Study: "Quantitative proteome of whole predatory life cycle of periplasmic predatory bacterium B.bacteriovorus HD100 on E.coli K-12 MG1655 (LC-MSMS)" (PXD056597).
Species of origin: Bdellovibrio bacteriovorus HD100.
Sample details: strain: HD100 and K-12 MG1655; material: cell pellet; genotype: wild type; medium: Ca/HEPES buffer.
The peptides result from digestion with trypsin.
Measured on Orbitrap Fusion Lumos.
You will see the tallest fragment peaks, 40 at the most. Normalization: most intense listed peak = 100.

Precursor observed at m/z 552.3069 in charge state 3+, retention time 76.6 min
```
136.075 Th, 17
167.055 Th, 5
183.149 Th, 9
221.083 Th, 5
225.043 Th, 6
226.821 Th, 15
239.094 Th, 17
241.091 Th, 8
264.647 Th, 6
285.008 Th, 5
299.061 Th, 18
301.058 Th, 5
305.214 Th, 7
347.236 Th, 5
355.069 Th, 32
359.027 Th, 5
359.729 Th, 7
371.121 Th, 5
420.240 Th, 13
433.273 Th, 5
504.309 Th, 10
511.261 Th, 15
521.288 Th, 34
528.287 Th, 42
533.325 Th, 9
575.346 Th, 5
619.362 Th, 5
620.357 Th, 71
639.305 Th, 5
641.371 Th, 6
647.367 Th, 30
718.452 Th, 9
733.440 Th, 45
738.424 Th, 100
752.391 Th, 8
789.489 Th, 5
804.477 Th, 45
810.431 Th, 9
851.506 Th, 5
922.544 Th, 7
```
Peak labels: 639.305 y5 | 752.391 y6 | 433.273 b1 | 504.309 b2 | 575.346 b3 | 136.075 immonium Y | 305.214 whole tag
What it could be:
1) [TMTpro]-QAAQSILDYVSR (highly likely)
Modified residues: a TMTpro tag on the N-terminus
Formula: C66[13C]7H120N18[15N]2O23
Calculated monoisotopic mass: 1653.9011 Da
Mass error: -1.3 ppm
Matched intensity: 9%
Bond coverage: 5 of 11
Source protein: Putative outer membrane protein (Bd3059, Q6MIT9)
Protein positions: 236-247
Observed mass: 1653.899 Da
Order not fixed by the main ion series: Q4-I6, D8-R12
Probable second peptide in the scan: [TMTpro]-TDVLALPLPQQR (3+, m/z 552.33): 521.288 b2 | 528.287 y4 | 620.357 b3 | 641.371 y5 | 733.440 b4 | 738.424 y6 | 804.477 b5 | 851.506 y7 | 922.544 y8